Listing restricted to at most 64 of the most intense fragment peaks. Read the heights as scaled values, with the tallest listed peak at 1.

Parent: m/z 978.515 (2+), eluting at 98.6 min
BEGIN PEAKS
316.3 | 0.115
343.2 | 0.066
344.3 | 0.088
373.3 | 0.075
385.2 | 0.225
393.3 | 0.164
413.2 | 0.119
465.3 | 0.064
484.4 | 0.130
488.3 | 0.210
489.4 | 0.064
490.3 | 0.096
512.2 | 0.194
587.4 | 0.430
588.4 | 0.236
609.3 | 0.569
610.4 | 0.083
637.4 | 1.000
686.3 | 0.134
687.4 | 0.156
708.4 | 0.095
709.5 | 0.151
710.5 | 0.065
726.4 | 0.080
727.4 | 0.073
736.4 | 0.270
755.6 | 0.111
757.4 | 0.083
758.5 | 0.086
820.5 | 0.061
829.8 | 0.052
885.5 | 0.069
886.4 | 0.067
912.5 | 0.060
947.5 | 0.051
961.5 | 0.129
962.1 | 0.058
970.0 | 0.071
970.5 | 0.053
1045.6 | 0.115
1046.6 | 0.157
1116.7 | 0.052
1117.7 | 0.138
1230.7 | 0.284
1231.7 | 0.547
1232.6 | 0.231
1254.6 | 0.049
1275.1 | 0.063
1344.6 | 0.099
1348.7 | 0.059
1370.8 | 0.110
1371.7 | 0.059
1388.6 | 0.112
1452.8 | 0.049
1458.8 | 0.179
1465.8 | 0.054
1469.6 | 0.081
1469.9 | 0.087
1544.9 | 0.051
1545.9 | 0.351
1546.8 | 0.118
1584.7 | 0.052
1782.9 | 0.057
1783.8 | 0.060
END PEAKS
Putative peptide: GQLISNINAC(+57.02)QAVVDVVR
Confidence: 0.99
Other possibilities: none
Elemental formula: C82H142N26O27S; Calculated mass: 1955.0258 Da; Explained intensity: 22%; Bonds covered: 10 of 17; Source protein: T-complex protein 1 subunit eta (AB1Y20_012104, A0AB34IPZ6); Location: 26-43; Species: Prymnesium parvum; Neutral mass: 1955.015 Da; Residues whose order the peaks leave open: G1-I4, S5-I7, V16-R18
Interpreted peaks: y3 373.3, y4 488.3, y5 587.4, y6 686.3, y7 757.4, y8 885.5, y9 1045.6, y10 1116.7, y11 1230.7, y14 1544.9, b7 726.4, y15-H2O(2+) 820.5, b7-H2O 708.4, b7-NH3 709.5, y4+i 489.4, b7-NH3+i 710.5

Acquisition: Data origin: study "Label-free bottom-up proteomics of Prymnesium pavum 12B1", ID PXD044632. Taxonomy: Prymnesium parvum. Recorded for this sample: strain: 12B1; material: lyophilized cell pellet; extract: tryptic peptides (urea/SDS lysate). The protein sample was treated with trypsin for digestion. Acquired on Orbitrap Fusion with CID. Fragment m/z values are accurate only to about 0.5.